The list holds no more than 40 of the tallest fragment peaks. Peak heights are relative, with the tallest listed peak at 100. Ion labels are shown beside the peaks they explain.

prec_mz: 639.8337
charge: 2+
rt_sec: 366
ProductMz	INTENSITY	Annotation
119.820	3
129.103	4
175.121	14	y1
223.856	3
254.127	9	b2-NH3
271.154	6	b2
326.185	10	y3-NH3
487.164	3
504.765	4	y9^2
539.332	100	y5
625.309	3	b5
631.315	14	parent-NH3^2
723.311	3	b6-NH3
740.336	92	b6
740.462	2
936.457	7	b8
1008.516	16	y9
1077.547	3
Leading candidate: NRPQEDPVPAR
ID confidence: high, 99%
PTMs: none
Formula: C53H87N19O18
Calculated monoisotopic mass: 1277.6476 Da
Precursor mass error: +4.1 ppm
Explained intensity: 94%
Cleavages seen: 5 of 10
From protein: AMP-dependent synthetase/ligase (DEACI_2642, A0A8S0W8Q8)
Protein positions: 172-182
Species: Acididesulfobacillus acetoxydans
Neutral mass: 1277.653 Da

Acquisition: Species: Acididesulfobacillus acetoxydans. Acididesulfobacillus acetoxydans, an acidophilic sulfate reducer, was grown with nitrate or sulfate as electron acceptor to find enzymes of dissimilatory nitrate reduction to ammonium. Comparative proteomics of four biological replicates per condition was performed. The peptides result from digestion with trypsin. Instrument: Orbitrap Exploris 480, HCD.